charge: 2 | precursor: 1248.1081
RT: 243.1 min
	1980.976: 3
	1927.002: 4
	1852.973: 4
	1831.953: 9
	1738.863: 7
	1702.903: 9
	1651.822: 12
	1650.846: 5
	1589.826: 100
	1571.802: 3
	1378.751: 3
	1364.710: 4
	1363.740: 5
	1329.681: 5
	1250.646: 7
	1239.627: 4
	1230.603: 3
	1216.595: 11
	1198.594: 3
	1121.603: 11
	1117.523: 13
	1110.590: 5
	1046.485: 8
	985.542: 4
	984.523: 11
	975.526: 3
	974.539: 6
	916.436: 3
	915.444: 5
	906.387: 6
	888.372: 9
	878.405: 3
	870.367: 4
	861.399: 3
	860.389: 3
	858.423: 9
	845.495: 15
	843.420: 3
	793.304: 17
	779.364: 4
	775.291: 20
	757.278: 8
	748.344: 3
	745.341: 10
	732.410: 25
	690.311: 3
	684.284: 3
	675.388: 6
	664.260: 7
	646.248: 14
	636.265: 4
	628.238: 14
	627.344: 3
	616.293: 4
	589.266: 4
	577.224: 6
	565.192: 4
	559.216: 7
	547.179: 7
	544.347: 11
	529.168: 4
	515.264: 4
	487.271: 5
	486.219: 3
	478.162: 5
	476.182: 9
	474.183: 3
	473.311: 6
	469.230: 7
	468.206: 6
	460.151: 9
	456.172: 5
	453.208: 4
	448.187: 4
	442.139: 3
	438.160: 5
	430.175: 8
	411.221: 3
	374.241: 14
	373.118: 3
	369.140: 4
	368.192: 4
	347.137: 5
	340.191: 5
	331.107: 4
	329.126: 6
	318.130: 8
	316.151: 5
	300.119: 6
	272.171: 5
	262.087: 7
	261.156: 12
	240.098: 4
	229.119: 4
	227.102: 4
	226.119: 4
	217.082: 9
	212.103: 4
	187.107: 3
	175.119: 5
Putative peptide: SETC[Carbamidomethyl]SVEIPELEFELGMAVLGGK - very strong, 99%
PTMs: carbamidomethylation on C4
Theoretical neutral mass: 2494.1971 Da
Precursor error: +1.8 ppm
Explained intensity: 58%
Bonds covered: 18 of 22
From protein: Zinc finger protein ZPR1 (ZPR1, O75312)
Protein positions: 328-350
Taxon: Homo sapiens
Observed mass: 2494.202 Da
Assigned peaks: 1589.826 [y_15]; 732.410 [y_8]; 775.291 [b_7-H2O]; 793.304 [b_7]; 845.495 [y_9]; 374.241 [y_4]; 646.248 [b_6-H2O]; 261.156 [y_3]; 544.347 [y_6]; 1121.603 [y_11]; 745.341 [PELEFE internal]; 476.182 [C[Carbamidomethyl]SVE internal]; 1702.903 [y_16]; 460.151 [b_4-H2O]; 1831.953 [y_17]; 888.372 [b_8-H2O]; 217.082 [b_2]; 318.130 [b_3]; 262.087 [TC[Carbamidomethyl] internal]; 469.230 [EIPE internal]; 547.179 [b_5-H2O]; 664.260 [b_6]; 1250.646 [y_12]; 473.311 [y_5]; 974.539 [y_10]; 300.119 [b_3-H2O]; 906.387 [b_8]; 675.388 [y_7]; 329.126 [C[Carbamidomethyl]SV-H2O internal]; 478.162 [b_4]; 347.137 [C[Carbamidomethyl]SV internal]; 1363.740 [y_13]; 316.151 [SVE internal]; 565.192 [b_5]; 448.187 [TC[Carbamidomethyl]SV internal]; 227.102 [PE internal]; 229.119 [VE internal]; 636.265 [a_6]; 1571.802 [y_15-H2O]; 187.107 [y_2-NH3]

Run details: The biological source of the sample is Homo sapiens. Experimental condition: material: cell line; strain: JHOS4. Enzyme used for proteolysis: trypsin. The fragments were produced by HCD.